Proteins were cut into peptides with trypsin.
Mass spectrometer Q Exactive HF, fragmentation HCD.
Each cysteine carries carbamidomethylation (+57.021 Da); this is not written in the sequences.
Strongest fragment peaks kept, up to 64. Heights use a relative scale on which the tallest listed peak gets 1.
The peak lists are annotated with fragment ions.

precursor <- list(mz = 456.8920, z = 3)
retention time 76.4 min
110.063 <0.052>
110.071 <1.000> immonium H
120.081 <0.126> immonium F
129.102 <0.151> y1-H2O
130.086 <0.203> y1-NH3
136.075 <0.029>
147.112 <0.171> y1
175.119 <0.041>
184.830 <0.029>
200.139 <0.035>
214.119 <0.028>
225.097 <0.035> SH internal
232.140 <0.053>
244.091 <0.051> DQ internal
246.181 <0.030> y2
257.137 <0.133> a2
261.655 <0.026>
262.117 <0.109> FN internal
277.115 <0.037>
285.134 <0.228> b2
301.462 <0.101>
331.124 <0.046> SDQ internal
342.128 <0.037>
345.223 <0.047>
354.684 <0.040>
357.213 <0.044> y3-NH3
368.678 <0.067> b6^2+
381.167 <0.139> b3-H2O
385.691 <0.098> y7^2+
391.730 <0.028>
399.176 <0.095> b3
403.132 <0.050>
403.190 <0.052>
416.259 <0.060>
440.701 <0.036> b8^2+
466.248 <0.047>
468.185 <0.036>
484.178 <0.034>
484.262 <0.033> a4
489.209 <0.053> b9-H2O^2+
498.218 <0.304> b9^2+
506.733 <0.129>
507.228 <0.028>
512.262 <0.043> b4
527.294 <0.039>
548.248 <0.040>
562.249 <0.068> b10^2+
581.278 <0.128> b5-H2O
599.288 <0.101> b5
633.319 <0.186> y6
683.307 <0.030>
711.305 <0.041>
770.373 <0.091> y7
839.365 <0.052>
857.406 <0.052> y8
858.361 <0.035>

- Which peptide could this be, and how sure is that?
  - HFNLSHGSDQVK (high)

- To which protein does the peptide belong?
  Hemoglobin subunit alpha (HBA, P01965), residues 45 to 56 (shared; other genes: 4).

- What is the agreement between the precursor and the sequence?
  -2.9 ppm, based on a calculated m/z of 456.8933.

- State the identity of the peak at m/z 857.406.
  What appears at m/z 857.406 is y8, namely the last 8 residues (SHGSDQVK), charge 1+.